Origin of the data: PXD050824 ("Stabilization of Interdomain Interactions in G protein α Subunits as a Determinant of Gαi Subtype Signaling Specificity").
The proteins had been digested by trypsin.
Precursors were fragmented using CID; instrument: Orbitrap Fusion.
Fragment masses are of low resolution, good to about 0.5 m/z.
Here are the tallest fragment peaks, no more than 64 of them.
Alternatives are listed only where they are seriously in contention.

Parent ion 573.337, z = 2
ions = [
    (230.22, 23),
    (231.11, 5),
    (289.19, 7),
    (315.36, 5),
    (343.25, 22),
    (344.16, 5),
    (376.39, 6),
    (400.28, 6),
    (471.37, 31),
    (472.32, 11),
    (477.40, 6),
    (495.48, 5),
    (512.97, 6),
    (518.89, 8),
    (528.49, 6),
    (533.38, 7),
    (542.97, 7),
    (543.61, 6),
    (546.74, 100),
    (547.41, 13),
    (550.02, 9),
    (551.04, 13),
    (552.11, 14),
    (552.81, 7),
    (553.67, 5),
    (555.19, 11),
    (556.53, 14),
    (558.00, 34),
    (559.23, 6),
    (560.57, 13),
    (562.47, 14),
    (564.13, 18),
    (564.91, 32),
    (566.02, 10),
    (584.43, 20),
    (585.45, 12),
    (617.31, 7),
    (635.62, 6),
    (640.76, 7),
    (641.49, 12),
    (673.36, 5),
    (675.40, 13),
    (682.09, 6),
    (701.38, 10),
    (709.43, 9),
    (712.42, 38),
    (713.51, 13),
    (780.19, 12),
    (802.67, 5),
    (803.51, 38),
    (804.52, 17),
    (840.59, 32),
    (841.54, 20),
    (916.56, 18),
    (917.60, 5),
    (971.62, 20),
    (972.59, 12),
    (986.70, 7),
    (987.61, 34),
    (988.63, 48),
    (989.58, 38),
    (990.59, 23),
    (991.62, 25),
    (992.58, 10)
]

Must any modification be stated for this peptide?
Reportable modification: yes; a TMT 6/10/11-plex tag on the N-terminus.

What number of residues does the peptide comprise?
Residue count: 7.

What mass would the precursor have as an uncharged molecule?
Applying (m/z − 1.00728) × 2 yields 1144.659 Da.

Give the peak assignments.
[(562.47, "y4+"), (675.40, "y5+ +L"), (803.51, "y6+ +Q"), (343.25, "b1+ +(tmt)-L"), (471.37, "b2+ +Q"), (584.43, "b3+ +L"), (712.42, "b4+ +Q"), (840.59, "b5+ +Q"), (971.62, "b6+ +M"), (289.19, "y2-NH3+"), (315.36, "a1+"), (556.53, "a3+"), (472.32, "b2+ isotope"), (713.51, "b4+ isotope"), (804.52, "y6+ isotope"), (841.54, "b5+ isotope"), (972.59, "b6+ isotope")]

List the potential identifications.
{"(tmt)-LQLQQMR": "99%"}

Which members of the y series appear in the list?
y4, y5 and y6.

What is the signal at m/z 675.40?
m/z 675.40 is labelled y5+, which refers to the last 5 residues (LQQMR), charge 1+.